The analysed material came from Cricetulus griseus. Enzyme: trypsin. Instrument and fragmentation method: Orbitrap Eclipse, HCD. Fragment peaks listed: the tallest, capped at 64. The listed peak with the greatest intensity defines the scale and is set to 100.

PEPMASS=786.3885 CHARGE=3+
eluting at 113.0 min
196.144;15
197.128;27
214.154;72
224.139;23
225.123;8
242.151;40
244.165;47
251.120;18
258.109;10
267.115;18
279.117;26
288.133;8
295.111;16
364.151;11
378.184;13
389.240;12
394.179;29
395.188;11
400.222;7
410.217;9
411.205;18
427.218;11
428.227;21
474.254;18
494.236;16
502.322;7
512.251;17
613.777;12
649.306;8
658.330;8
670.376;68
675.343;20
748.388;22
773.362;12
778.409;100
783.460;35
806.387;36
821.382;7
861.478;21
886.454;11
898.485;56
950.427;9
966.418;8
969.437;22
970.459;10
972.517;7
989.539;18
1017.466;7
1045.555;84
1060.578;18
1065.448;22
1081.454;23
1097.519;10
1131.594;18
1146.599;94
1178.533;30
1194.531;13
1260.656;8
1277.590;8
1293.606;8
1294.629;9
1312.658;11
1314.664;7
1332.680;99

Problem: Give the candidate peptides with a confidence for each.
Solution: KAEAFQMYQEAAQLDMLLEK [99%]

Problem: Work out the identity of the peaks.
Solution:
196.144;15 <unknown>
197.128;27 <unknown>
214.154;72 <unknown>
224.139;23 <unknown>
225.123;8 <unknown>
242.151;40 <unknown>
244.165;47 <unknown>
251.120;18 <unknown>
258.109;10 <unknown>
267.115;18 <unknown>
279.117;26 <unknown>
288.133;8 <unknown>
295.111;16 <unknown>
364.151;11 <unknown>
378.184;13 <unknown>
389.240;12 <y_3>
394.179;29 <unknown>
395.188;11 <b_7-NH3 2+>
400.222;7 <b_4>
410.217;9 <unknown>
411.205;18 <unknown>
427.218;11 <unknown>
428.227;21 <unknown>
474.254;18 <unknown>
494.236;16 <unknown>
502.322;7 <y_4>
512.251;17 <unknown>
613.777;12 <b_10 2+>
649.306;8 <b_11 2+>
658.330;8 <b_6-NH3>
670.376;68 <unknown>
675.343;20 <b_6>
748.388;22 <y_6>
773.362;12 <unknown>
778.409;100 <unknown>
783.460;35 <unknown>
806.387;36 <b_7>
821.382;7 <unknown>
861.478;21 <y_7>
886.454;11 <unknown>
898.485;56 <unknown>
950.427;9 <unknown>
966.418;8 <unknown>
969.437;22 <b_8>
970.459;10 <y_16-H2O 2+>
972.517;7 <y_8-NH3>
989.539;18 <y_8>
1017.466;7 <unknown>
1045.555;84 <unknown>
1060.578;18 <y_9>
1065.448;22 <unknown>
1081.454;23 <unknown>
1097.519;10 <b_9>
1131.594;18 <y_10>
1146.599;94 <unknown>
1178.533;30 <unknown>
1194.531;13 <unknown>
1260.656;8 <y_11>
1277.590;8 <unknown>
1293.606;8 <unknown>
1294.629;9 <unknown>
1312.658;11 <unknown>
1314.664;7 <unknown>
1332.680;99 <unknown>
Apparently also in the isolation window: M(ox)FVLDEADEMLSR, charge 2, m/z 786.35; its peaks: b_2 295.111, b_3 394.179, y_7 821.382, y_8 950.427, y_9 1065.448, y_10 1178.533